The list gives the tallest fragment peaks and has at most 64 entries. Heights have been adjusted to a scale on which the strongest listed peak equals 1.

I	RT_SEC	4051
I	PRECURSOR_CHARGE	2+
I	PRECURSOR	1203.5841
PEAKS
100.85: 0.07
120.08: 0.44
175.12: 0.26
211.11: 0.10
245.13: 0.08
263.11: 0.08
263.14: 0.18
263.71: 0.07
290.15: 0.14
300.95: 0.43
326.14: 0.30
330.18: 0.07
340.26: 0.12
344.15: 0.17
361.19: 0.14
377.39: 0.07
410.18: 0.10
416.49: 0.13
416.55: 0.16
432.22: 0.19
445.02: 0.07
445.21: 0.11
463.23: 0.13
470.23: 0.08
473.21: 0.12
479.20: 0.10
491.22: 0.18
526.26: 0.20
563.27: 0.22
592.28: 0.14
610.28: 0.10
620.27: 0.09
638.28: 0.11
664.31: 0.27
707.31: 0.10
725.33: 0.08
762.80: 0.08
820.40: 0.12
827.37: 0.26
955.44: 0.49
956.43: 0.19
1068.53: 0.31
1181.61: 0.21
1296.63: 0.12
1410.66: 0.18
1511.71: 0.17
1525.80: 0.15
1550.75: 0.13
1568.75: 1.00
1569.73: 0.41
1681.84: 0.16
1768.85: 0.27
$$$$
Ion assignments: y1 +R = 175.12 | y2 +D = 290.15 | y3 +A = 361.19 | y4 +A = 432.22 | y5 +M = 563.27 | y6 +T = 664.31 | y7 +Y = 827.37 | y8 +Q = 955.44 | y9 +I = 1068.53 | y10 +L = 1181.61 | y11 +D = 1296.63 | y12 +N = 1410.66 | y13 +T = 1511.71 | y14 +G = 1568.75 | y15 +I = 1681.84 | y16 +S = 1768.85 | b3 +EVD = 344.15 | b4 +F = 491.22 | b5 +F = 638.28 | b6 +S = 725.33 | y14-H2O = 1550.75 | b2-H2O = 211.11 | b3-H2O = 326.14 | b4-H2O = 473.21 | b5-H2O = 620.27 | b6-H2O = 707.31 | b7-H2O = 820.40 | a4 = 463.23 | internal DFF = 410.18 | imm. F = 120.08
Proposed sequence: EVDFFSIGTNDLIQYTMAADR 0.99
Modifications: none; Monoisotopic mass: 2405.1209 Da; Precursor error: +13.6 ppm; Explained intensity: 68%; Bonds covered: 18 of 20; Measured neutral mass: 2405.154 Da; Stretches of unproven order: E1-D3

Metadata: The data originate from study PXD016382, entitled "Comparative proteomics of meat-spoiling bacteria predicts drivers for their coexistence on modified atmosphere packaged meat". Protease for the digest: trypsin. Fragmentation: HCD; instrument: Q Exactive HF-X.